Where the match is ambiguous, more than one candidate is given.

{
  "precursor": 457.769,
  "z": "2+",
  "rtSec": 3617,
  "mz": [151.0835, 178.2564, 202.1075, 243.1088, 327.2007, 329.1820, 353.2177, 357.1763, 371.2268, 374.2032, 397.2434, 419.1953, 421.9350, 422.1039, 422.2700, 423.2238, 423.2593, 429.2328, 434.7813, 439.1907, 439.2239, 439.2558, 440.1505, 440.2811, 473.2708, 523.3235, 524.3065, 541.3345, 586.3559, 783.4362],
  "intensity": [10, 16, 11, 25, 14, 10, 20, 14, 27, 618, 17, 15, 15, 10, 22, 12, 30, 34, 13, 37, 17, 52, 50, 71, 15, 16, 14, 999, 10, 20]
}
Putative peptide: QSLIVLQN
Reliability: 0.45
Could also be: NLTIVGANL (confidence 0.25); SQILVNQI (confidence 0.15)
More than one sequence is compatible with the scan.
Observed mass: 913.523 Da
Peak identities for the leading candidate:
541.3345,b5
374.2032,y3
243.1088,y2-H2O
523.3235,b5-H2O
473.2708,y4
357.1763,y3-NH3
524.3065,b5-NH3
329.1820,b3
586.3559,y5

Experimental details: Sample from Homo sapiens. Tissue lysed in CHAPS buffer; HLA-I (W6/32) and HLA-II (Tü39/L243) immunoaffinity purification, TFA elution, ultrafiltration; some ZipTip C18 desalted, others direct injection; label-free DDA on Orbitrap Fusion Lumos. The sample: material: brain tumor tissue; clinical group: medulloblastoma; extract: HLA class I immunoprecipitation (W6/32). Undigested sample; no protease applied. Peptides were fragmented with CID and the spectra were recorded on Orbitrap Fusion Lumos.